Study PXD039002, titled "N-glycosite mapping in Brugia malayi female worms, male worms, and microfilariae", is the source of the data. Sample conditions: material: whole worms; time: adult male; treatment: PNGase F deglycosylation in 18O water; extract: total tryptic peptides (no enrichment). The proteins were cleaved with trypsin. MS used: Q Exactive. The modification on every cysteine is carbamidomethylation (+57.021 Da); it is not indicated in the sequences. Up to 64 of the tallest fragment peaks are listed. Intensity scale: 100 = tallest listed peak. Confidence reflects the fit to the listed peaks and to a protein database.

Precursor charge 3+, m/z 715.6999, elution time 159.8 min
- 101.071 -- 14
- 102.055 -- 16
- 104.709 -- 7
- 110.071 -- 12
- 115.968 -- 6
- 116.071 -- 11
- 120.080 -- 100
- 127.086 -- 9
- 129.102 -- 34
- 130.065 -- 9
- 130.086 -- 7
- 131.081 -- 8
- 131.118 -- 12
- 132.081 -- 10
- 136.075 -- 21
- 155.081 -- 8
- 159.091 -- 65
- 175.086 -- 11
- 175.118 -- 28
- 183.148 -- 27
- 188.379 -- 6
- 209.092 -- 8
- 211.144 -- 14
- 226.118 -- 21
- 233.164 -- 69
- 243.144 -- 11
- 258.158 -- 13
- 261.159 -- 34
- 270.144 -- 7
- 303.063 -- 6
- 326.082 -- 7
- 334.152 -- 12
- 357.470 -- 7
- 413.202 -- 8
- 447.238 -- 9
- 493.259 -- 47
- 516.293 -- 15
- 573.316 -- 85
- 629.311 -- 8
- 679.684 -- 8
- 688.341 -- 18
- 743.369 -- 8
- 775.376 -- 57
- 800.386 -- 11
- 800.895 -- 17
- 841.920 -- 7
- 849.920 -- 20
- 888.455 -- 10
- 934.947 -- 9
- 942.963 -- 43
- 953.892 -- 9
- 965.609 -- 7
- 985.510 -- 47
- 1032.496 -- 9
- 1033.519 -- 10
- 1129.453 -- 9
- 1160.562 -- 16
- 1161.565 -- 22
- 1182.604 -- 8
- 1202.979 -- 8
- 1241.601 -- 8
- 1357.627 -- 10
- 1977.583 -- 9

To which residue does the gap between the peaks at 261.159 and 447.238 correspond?
The spacing comes out at 186.079. That corresponds to tryptophan (W), residue mass 186.079.

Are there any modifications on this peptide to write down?
No modification to report.

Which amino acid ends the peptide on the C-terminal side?
R = arginine.

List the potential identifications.
IFWVNKDEQPLSDGPMLR - 0.99

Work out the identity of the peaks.
immonium Q (101.071); immonium E (102.055); immonium F (120.080); internal GP-CO (127.086); internal GP (155.081); immonium W (159.091); y1 (175.118); internal PL-CO (183.148); internal PL (211.144); internal QP (226.118); a2 (233.164); internal NK (243.144); b2 (261.159); internal FW (334.152); internal PLSD (413.202); b3 (447.238); y9++ (493.259); y4 (516.293); y5 (573.316); b10++ (629.311); y6 (688.341); y13++ (743.369); y7 (775.376); y14++ (800.386); y14++ iso1 (800.895); y15++ (849.920); y8 (888.455); y16++ (942.963); y9 (985.510); b8 (1032.496); b9 (1160.562); b9 iso1 (1161.565); y12 (1357.627)

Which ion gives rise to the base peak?
m/z 120.080 is due to immonium F, that is, the immonium ion of phenylalanine.